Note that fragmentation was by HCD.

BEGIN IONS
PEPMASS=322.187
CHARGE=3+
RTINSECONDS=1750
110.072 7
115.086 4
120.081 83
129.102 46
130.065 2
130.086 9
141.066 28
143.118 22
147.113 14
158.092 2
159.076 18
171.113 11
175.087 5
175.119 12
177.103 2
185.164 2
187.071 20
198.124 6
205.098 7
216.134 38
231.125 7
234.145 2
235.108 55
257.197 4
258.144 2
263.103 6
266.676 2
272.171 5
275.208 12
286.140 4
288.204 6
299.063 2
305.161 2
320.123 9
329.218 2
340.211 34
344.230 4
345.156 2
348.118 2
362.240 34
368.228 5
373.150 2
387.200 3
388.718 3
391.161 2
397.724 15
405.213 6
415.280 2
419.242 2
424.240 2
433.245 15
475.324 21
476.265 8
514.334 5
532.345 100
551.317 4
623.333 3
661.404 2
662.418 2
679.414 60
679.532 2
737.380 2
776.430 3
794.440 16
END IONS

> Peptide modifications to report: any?
None.

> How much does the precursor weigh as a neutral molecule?
With 1.00728 as the proton mass, (m/z − 1.00728) × 3 = 963.539 Da.

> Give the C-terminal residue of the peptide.
That is lysine (K).

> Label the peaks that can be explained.
- 147.113: y1 +K
- 275.208: y2 +K
- 362.240: y3 +S
- 475.324: y4 +L
- 532.345: y5 +G
- 266.676: y5^2
- 679.414: y6 +F
- 340.211: y6^2
- 794.440: y7 +D
- 397.724: y7^2
- 433.245: y8^2 +A
- 171.113: b2 +VA
- 286.140: b3 +D
- 129.102: y1-H2O
- 130.086: y1-NH3
- 257.197: y2-H2O
- 344.230: y3-H2O
- 514.334: y5-H2O
- 661.404: y6-H2O
- 776.430: y7-H2O
- 388.718: y7-H2O^2
- 424.240: y8-H2O^2
- 143.118: a2
- 258.144: a3
- 159.076: int. AD-CO
- 177.103: int. FG-CO
- 187.071: int. AD
- 198.124: int. SK-H2O
- 205.098: int. FG
- 216.134: int. SK
- 235.108: int. DF-CO
- 263.103: int. DF
- 320.123: int. DFG
- 329.218: int. LSK
- 391.161: int. ADFG
- 405.213: int. FGLS
- 120.081: imm. F

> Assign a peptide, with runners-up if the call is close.
* VADFGLSKK, firm, 99%

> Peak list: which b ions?
b2 and b3.

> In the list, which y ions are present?
y1, y2, y3, y4, y5, y6, y7 and y8.

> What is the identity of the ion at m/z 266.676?
m/z 266.676 corresponds to y5^2, i.e. the last 5 residues (GLSKK), charge 2+.